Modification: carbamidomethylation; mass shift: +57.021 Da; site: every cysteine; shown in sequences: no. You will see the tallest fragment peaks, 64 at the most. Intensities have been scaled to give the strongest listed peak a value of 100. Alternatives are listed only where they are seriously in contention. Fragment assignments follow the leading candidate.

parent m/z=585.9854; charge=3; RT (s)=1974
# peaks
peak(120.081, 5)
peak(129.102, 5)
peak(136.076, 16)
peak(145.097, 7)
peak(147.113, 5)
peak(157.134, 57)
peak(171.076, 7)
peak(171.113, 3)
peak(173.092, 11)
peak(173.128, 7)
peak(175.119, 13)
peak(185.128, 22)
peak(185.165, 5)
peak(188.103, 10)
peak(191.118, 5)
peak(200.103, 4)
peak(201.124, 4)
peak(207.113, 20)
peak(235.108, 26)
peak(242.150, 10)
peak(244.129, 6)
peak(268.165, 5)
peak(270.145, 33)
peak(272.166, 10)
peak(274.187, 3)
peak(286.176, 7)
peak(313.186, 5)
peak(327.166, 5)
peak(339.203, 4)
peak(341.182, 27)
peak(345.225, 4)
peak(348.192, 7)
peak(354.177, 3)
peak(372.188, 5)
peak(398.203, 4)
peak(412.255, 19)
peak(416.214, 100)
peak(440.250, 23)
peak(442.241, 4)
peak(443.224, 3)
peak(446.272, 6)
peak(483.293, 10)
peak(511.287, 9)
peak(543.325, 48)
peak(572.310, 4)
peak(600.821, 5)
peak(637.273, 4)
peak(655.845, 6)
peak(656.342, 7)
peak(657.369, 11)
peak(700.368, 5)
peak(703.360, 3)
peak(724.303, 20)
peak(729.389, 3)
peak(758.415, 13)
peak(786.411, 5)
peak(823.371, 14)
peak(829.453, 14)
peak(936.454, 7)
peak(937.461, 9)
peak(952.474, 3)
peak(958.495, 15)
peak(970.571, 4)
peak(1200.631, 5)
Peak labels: 157.134 [a2], 543.325 [y5], 270.145 [internal PTA], 185.128 [b2], 958.495 [y9], 829.453 [y8], 175.119 [y1], 758.415 [y7], 657.369 [y6], 272.166 [y5++], 656.342 [y11-NH3++], 286.176 [b3], 244.129 [internal TAA], 446.272 [y4], 655.845 [b12++], 786.411 [y14++], 600.821 [y10++], 700.368 [y12++], 1200.631 [y10], 268.165 [b3-H2O], 372.188 [internal TAAQ], 345.225 [y3], 442.241 [internal AQK[+114.0429]], 339.203 [b4-H2O], 274.187 [y2], 443.224 [internal K[+114.0429]EA]
Plausible peptides:
1. AITAAQK[+114.0429]EATNPTAVR (99%)
Chemical formula: C73H126N24O26
Precursor mass error: +3.9 ppm
Matched intensity: 42%
Bond coverage: 13 of 15
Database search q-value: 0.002
Protein match: 60S ribosomal protein L28 (A0A0F7SGH5)
Protein positions: 121-136
Species: Phaffia rhodozyma
Neutral mass: 1754.934 Da
Specificity: one end was not made by the enzyme
Order not fixed by the main ion series: A1-I2, A5-Q6

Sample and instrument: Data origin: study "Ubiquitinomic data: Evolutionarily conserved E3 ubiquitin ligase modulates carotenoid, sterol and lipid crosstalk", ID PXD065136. The sample originates from Phaffia rhodozyma. Conditions of this sample: strain: CBS 6938; genotype: wild type; material: cells; time: 12 h culture; extract: K-ε-GG ubiquitin remnant peptide enrichment. The digesting enzyme was trypsin. Run on Q Exactive HF-X, fragmented with HCD.